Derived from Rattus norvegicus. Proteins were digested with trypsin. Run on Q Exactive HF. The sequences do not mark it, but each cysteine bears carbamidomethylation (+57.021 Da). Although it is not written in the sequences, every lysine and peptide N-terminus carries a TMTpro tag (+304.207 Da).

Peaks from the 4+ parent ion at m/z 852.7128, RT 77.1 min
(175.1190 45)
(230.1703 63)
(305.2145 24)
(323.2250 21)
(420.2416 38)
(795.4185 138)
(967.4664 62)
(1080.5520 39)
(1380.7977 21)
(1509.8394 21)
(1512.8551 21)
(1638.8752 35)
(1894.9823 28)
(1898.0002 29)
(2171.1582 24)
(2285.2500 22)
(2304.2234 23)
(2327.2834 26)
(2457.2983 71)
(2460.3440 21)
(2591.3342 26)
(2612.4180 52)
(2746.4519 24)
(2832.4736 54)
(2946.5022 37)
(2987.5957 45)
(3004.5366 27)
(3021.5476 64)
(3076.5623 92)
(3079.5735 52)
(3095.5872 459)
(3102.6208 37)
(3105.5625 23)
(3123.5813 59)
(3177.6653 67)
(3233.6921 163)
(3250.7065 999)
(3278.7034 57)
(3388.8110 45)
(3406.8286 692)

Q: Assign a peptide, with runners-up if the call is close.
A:
1) DLQSAEKEEQEKLGDICFSLR | 99%

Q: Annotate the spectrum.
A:
175.1190 → y1
795.4185 → y6
967.4664 → y8
1080.5520 → y9
1512.8551 → y10
2460.3440 → y15
420.2416 → b1
1380.7977 → b7
1509.8394 → b8
1638.8752 → b9
3233.6921 → b20
3102.6208 → b19-H2O
305.2145 → intact tag

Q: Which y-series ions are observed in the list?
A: y1, y6, y8, y9, y10 and y15.